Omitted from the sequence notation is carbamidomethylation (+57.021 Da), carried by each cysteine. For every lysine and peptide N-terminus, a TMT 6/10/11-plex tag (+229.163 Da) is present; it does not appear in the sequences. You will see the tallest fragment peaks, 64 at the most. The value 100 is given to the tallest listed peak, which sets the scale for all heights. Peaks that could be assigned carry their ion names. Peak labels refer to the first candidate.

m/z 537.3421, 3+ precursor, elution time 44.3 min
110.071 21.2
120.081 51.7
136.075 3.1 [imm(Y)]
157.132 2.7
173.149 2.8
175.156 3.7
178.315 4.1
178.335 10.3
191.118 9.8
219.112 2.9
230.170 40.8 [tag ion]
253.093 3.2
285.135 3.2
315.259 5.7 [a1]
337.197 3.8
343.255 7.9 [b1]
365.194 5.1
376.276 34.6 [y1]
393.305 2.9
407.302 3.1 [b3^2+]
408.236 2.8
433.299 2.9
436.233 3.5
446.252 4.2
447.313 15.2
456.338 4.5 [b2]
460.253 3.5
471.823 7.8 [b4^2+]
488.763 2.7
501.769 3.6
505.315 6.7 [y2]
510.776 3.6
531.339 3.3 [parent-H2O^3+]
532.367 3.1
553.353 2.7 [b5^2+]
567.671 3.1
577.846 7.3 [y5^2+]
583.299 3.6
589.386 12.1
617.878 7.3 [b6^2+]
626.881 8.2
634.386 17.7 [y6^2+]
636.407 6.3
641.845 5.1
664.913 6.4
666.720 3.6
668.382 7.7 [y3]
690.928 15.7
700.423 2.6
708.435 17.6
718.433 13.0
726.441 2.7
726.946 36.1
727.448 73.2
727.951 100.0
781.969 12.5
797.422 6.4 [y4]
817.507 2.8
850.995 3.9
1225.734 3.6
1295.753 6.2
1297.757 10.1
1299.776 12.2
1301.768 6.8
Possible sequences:
- LLKEYEK | 0.99
PTMs: only the fixed ones; Formula: C67[13C]12H131N12[15N]3O19; Calculated mass: 1609.0059 Da; Share of listed intensity explained: 24%; Measured neutral mass: 1609.004 Da

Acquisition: The sample was prepared from Homo sapiens. Sample conditions: material: cultured cells. The digest was prepared with trypsin. The mass spectrometer used was Orbitrap Fusion Lumos, with HCD as the fragmentation method.